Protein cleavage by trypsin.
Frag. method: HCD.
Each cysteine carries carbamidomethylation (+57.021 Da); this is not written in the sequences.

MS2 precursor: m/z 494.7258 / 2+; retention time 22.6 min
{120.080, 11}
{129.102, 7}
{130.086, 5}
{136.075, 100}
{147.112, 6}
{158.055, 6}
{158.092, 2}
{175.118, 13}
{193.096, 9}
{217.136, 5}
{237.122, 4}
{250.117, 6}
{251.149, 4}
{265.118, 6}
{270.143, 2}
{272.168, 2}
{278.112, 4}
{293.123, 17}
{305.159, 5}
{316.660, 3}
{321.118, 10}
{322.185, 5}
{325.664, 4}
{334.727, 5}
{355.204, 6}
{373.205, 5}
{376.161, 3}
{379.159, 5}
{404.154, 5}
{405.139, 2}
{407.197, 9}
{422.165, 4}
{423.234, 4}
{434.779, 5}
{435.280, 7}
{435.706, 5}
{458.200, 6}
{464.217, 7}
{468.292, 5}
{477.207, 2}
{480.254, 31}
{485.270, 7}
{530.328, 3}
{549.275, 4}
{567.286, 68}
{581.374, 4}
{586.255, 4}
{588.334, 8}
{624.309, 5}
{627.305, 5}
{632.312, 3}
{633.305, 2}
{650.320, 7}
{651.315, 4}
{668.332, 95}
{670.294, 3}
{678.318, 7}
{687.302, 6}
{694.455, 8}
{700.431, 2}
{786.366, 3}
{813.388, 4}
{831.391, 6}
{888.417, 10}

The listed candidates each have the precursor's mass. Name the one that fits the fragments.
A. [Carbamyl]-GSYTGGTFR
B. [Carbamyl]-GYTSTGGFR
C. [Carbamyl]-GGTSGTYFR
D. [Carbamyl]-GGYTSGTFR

D, peptide [Carbamyl]-GGYTSGTFR.

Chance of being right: 0.99
Peaks accounted for:
- 120.080: imm(F)
- 136.075: imm(Y)
- 158.055: b2
- 158.092: y1-NH3
- 175.118: y1
- 237.122: internal YT-CO
- 265.118: internal YT
- 293.123: a3
- 305.159: y2-NH3
- 321.118: b3
- 322.185: y2
- 325.664: y6-H2O++
- 404.154: b4-H2O
- 407.197: y7-H2O++
- 422.165: b4
- 423.234: y3
- 435.706: y8-H2O++
- 480.254: y4
- 549.275: y5-H2O
- 567.286: y5
- 650.320: y6-H2O
- 668.332: y6
- 813.388: y7-H2O
- 831.391: y7
- 888.417: y8